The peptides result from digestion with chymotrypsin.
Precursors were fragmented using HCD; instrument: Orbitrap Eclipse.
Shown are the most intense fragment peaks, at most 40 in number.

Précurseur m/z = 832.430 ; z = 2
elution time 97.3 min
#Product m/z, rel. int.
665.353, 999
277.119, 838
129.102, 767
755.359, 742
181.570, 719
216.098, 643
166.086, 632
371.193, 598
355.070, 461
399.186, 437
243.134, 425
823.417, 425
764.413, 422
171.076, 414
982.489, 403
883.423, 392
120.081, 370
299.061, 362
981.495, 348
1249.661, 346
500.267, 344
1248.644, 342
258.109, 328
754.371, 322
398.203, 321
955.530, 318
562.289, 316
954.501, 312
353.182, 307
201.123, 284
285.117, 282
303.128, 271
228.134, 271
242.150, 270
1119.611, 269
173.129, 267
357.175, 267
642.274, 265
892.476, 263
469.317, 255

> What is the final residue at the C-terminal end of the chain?
Phenylalanine [F].

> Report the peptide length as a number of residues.
Number of residues: 14.

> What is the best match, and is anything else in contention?
QSSIENLQVKLEEF
Est. probability: 99%

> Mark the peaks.
120.081 is immonium F, 166.086 is y1, 173.129 is int. SI-CO, 201.123 is int. SI, 216.098 is b2, 228.134 is int. NL, 242.150 is int. LQ, 243.134 is int. IE, 277.119 is y2-H2O, 285.117 is b3-H2O, 303.128 is b3, 357.175 is int. IEN, 398.203 is b4-H2O, 399.186 is b4-NH3, 500.267 is int. KLEE, 642.274 is b6-NH3, 665.353 is y5, 754.371 is b7-H2O, 755.359 is b7-NH3, 764.413 is y6, 823.417 is precursor-H2O++, 883.423 is b8-NH3, 892.476 is y7, 981.495 is b9-H2O, 982.489 is b9-NH3, 1119.611 is y9, 1248.644 is y10

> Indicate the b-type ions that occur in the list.
b2 and b3.

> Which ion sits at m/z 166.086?
At m/z 166.086: y1, corresponding to the last residue (F), charge 1+.

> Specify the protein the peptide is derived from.
Guanine nucleotide exchange factor VAV2 (VAV2, P52735), residues 390 to 403.

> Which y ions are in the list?
y1, y5, y6, y7, y9 and y10.